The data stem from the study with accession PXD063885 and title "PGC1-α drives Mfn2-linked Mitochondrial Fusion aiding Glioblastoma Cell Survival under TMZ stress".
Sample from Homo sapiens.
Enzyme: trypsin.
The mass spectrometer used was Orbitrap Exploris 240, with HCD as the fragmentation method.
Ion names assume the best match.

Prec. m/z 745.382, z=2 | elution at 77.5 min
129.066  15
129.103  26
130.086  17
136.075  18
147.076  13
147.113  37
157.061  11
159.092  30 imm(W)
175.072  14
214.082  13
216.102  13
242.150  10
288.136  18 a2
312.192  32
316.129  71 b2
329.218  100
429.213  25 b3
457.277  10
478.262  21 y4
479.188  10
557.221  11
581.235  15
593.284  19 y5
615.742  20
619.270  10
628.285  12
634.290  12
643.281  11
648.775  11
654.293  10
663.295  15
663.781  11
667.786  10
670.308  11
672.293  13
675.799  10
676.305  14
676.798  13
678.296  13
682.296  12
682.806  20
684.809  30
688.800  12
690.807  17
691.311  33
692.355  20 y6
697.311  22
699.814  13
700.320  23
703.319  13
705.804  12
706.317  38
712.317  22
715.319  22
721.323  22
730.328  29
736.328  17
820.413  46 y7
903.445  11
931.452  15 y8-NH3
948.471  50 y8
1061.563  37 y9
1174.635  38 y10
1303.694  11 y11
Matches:
1) WELLQQVDTSTR(me) | more likely than not, 80%